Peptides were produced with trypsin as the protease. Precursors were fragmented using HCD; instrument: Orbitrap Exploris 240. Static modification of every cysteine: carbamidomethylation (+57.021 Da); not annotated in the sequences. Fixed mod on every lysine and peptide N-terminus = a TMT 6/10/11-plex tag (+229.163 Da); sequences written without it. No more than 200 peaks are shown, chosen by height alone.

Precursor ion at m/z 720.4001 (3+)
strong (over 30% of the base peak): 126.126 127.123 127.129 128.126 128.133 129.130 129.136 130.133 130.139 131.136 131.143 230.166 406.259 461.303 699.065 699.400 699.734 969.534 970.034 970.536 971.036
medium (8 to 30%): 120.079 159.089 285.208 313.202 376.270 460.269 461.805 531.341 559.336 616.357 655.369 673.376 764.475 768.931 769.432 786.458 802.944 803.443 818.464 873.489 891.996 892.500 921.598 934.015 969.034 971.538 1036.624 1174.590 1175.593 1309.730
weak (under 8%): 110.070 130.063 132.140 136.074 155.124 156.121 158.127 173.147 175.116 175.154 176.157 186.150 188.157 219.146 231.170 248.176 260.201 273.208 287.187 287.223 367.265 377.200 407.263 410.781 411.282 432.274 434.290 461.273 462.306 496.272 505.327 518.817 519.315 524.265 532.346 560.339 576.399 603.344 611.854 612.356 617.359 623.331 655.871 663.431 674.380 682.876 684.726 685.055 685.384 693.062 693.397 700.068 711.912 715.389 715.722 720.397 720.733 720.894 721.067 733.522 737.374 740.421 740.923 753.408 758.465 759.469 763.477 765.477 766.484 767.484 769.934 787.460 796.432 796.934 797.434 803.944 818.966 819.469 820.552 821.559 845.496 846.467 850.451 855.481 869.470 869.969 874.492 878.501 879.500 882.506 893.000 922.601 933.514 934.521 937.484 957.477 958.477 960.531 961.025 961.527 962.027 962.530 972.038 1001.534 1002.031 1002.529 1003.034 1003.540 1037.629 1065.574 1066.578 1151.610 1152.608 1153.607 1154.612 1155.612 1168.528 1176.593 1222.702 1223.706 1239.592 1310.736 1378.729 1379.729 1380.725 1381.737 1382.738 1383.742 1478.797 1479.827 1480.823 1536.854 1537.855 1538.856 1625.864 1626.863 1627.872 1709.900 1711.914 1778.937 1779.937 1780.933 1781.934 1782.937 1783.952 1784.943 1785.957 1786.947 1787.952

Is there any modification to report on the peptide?
Yes; oxidation on M1.

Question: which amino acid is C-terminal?
Residue: lysine (K).

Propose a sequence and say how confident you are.
- M(ox)FVGGLSWDTSKK	very high, 99%

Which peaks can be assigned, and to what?
120.079 immonium F
126.126 tag reporter
127.123 tag reporter
127.129 tag reporter
128.126 tag reporter
128.133 tag reporter
129.130 tag reporter
129.136 tag reporter
130.133 tag reporter
130.139 tag reporter
131.136 tag reporter
131.143 tag reporter
132.140 tag reporter M+1
159.089 immonium W
230.166 whole tag
231.170 whole tag M+1
367.265 y2 2+
376.270 y1
377.200 b1
410.781 y3 2+
411.282 y3 2+ M+1
460.269 b2-CH4SO
461.273 b2-CH4SO M+1
461.303 y4 2+
461.805 y4 2+ M+1
462.306 y4 2+ M+2
496.272 a2
518.817 y5 2+
519.315 y5 2+ M+1
524.265 b2
559.336 b3-CH4SO
560.339 b3-CH4SO M+1
603.344 y6-NH3 2+
611.854 y6 2+
612.356 y6 2+ M+1
616.357 b4-CH4SO
617.359 b4-CH4SO M+1
623.331 b3
655.369 y7 2+
655.871 y7 2+ M+1
673.376 b5-CH4SO
674.380 b5-CH4SO M+1
699.065 precursor-CH4SO 3+
699.400 precursor-CH4SO 3+ M+1
699.734 precursor-CH4SO 3+ M+2
700.068 precursor-CH4SO 3+ M+3
711.912 y8 2+
720.397 precursor 3+
720.733 precursor 3+ M+1
721.067 precursor 3+ M+2
733.522 y2
737.374 b5
740.421 y9 2+
740.923 y9 2+ M+1
768.931 y10 2+
769.432 y10 2+ M+1
769.934 y10 2+ M+2
786.458 b6-CH4SO
787.460 b6-CH4SO M+1
818.464 y11 2+
818.966 y11 2+ M+1
819.469 y11 2+ M+2
820.552 y3
821.559 y3 M+1
850.451 b6
873.489 b7-CH4SO
874.492 b7-CH4SO M+1
891.996 y12 2+
892.500 y12 2+ M+1
893.000 y12 2+ M+2
921.598 y4
922.601 y4 M+1
937.484 b7
1036.624 y5
1037.629 y5 M+1
1174.590 b9-CH4SO
1175.593 b9-CH4SO M+1
1176.593 b9-CH4SO M+2
1222.702 y6
1223.706 y6 M+1
1309.730 y7
1310.736 y7 M+1
1479.827 y9
1480.823 y9 M+1
1536.854 y10
1537.855 y10 M+1
1538.856 y10 M+2

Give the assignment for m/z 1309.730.
m/z 1309.730: y7, the last 7 residues (SWDTSKK), charge 1+.

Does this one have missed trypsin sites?
1; cleavage was missed after K12.